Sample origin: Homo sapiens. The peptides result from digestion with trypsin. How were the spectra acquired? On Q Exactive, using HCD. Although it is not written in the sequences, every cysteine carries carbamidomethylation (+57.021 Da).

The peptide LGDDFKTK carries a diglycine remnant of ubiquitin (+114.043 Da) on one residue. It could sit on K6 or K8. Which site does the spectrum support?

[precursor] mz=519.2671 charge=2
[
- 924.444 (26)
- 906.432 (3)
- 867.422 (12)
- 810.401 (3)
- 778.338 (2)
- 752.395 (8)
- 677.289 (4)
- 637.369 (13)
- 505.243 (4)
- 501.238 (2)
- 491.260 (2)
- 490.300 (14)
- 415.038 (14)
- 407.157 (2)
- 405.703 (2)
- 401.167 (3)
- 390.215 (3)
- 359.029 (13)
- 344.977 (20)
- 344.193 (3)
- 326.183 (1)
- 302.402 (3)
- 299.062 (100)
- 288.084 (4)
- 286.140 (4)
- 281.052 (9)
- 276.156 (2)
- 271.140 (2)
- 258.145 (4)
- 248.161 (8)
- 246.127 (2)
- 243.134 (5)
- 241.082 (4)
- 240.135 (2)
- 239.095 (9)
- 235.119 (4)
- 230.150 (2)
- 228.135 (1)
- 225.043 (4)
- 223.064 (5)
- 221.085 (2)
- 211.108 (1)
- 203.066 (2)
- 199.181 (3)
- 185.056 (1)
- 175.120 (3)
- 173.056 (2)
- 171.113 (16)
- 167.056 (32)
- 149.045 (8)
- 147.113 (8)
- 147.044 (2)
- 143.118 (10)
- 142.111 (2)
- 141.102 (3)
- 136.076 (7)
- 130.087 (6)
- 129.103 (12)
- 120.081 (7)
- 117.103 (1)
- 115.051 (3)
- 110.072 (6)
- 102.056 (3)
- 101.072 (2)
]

It sits on K6: LGDDFK[GG]TK. Placement on K6 fits y1 at 147.113 and y2 at 248.161; placement on K8 does not.

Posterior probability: 99%
Assigned peaks: 120.081 (imm(F)), 129.103 (y1-H2O), 130.087 (y1-NH3), 143.118 (a2), 147.113 (y1), 171.113 (b2), 230.150 (y2-H2O), 248.161 (y2), 258.145 (a3), 286.140 (b3), 288.084 (int GDD), 401.167 (b4), 490.300 (y3), 491.260 (int FK[GG]T), 505.243 (int DFK[GG]), 637.369 (y4), 752.395 (y5), 867.422 (y6), 906.432 (y7-H2O), 924.444 (y7)